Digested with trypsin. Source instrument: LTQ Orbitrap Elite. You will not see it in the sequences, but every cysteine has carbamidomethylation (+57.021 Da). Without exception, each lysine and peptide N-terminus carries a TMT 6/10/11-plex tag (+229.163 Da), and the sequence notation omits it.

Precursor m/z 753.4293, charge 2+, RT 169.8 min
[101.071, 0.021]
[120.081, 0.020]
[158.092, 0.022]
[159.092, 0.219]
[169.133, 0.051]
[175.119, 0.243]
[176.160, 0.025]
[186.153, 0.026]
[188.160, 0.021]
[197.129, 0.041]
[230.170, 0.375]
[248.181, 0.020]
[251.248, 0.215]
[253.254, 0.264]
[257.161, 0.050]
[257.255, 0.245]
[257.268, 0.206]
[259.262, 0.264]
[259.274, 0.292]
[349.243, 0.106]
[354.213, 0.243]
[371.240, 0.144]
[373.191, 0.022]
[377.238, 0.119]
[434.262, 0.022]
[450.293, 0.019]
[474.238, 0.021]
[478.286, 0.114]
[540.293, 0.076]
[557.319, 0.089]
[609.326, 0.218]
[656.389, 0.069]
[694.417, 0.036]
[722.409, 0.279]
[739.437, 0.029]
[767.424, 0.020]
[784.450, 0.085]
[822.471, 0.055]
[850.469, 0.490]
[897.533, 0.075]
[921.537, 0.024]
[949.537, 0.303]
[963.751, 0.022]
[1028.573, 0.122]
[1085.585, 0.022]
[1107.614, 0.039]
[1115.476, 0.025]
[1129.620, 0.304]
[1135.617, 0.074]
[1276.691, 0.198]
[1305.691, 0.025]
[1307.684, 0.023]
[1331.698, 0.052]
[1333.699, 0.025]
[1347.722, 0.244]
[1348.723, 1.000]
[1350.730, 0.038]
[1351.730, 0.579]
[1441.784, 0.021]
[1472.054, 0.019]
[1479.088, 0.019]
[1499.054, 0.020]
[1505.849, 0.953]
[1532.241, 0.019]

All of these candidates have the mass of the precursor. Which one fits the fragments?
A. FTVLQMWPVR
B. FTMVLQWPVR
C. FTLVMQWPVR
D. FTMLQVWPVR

It is D, FTMLQVWPVR. Matched b and y ions per candidate: 9 for A, 11 for B, 9 for C and 15 for D.

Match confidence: very strong
What each peak is: {"101.071": "imm. Q", "120.081": "imm. F", "158.092": "y1-NH3", "159.092": "imm. W", "175.119": "y1", "230.170": "whole tag", "257.161": "y2-NH3", "349.243": "a1", "354.213": "y3-NH3", "371.240": "y3", "373.191": "MLQ internal", "377.238": "b1", "450.293": "a2", "474.238": "TMLQ internal", "478.286": "b2", "540.293": "y4-NH3", "557.319": "y4", "609.326": "b3", "656.389": "y5", "694.417": "a4", "722.409": "b4", "767.424": "y6-NH3", "784.450": "y6", "822.471": "a5", "850.469": "b5", "897.533": "y7", "921.537": "a6", "949.537": "b6", "1028.573": "y8", "1129.620": "y9", "1135.617": "b7", "1505.849": "prec"}